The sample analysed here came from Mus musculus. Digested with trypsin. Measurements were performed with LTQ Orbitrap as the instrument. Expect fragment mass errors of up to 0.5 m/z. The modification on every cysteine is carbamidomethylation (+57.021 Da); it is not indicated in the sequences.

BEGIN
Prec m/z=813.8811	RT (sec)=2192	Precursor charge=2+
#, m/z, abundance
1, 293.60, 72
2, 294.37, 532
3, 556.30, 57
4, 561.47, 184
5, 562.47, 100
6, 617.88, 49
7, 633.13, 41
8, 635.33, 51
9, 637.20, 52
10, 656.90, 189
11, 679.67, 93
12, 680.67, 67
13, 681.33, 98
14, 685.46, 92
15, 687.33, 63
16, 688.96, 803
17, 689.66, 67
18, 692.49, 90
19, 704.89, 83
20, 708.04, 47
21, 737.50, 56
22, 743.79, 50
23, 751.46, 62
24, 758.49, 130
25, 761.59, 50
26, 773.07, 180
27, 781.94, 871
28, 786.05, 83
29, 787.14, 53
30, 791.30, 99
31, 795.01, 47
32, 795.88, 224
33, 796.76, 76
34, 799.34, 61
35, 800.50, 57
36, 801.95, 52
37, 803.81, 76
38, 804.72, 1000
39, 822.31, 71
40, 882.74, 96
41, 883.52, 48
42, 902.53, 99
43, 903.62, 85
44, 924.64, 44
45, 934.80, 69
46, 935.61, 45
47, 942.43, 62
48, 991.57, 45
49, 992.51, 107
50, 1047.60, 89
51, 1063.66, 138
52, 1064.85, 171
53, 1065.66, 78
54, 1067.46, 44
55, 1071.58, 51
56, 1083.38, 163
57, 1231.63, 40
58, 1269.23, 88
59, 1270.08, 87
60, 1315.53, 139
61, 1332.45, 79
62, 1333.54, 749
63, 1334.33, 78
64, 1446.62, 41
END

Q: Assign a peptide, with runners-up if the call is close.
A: YSPSEAGLHEM(ox)DIR(+6) (confidence 99%)

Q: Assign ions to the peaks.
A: [(294.37, "y2+"), (556.30, "y4+"), (635.33, "b6+"), (685.46, "y5+"), (688.96, "y12++"), (692.49, "b7+"), (804.72, "p-H2O++"), (822.31, "y6+"), (924.64, "b9-H2O+"), (942.43, "b9+"), (992.51, "y8+"), (1063.66, "y9+"), (1071.58, "b10+"), (1315.53, "b12-H2O+"), (1333.54, "b12+"), (1446.62, "b13+")]

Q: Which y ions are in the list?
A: y2, y4, y5, y6, y8, y9 and y12.

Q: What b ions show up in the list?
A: b6, b7, b9, b10, b12 and b13.

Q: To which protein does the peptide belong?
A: Filamin-A (Flna, Q8BTM8), residues 1832 to 1845.

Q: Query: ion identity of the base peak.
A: The ion p-H2O++ gives the peak at m/z 804.72; it corresponds to the whole peptide after loss of water.